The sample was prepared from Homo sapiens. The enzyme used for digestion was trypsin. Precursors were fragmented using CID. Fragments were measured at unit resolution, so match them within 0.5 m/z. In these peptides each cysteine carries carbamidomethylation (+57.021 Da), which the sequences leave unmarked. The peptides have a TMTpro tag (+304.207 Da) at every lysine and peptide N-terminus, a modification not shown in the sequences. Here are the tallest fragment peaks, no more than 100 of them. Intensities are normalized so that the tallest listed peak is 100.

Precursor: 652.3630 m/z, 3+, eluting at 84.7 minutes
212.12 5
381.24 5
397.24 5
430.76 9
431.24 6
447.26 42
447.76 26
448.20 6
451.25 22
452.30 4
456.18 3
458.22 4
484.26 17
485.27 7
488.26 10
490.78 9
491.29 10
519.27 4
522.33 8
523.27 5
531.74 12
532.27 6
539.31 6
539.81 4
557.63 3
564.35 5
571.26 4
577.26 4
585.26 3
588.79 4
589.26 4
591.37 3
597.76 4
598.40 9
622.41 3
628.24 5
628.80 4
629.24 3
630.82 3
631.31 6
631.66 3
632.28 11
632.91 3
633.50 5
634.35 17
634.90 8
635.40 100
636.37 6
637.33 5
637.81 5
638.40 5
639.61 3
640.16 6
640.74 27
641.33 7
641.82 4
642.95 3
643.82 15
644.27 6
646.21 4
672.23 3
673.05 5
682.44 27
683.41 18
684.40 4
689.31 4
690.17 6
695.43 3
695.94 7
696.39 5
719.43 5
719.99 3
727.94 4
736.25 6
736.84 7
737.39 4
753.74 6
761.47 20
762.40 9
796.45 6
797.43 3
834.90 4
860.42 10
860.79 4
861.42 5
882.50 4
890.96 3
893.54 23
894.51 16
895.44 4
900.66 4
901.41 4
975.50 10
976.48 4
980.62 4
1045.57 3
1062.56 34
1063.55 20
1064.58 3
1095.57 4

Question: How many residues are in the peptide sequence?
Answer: Its length is 15 residues.

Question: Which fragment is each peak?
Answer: 484.26 is y4, 585.26 is y5 +T, 682.44 is y6 +P, 796.45 is y7 +N, 893.54 is y8 +P, 447.26 is y8^2, 980.62 is y9 +S, 490.78 is y9^2, 1095.57 is y10 +D, 597.76 is y11^2 +V, 519.27 is b2 +VD, 632.28 is b3 +I, 761.47 is b4 +E, 860.42 is b5 +V, 430.76 is b5^2, 975.50 is b6 +D, 488.26 is b6^2, 1062.56 is b7 +S, 531.74 is b7^2, 485.27 is y4 iso1, 762.40 is b4 iso1, 797.43 is y7 iso1, 894.51 is y8 iso1, 976.48 is b6 iso1, 1063.55 is b7 iso1

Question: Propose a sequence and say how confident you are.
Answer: VDIEVDSPNPTPVLR
Estimated probability: 99%
Next best: -

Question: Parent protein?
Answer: Centrosomal protein of 192 kDa (CEP192, Q8TEP8), residues 1620 to 1634.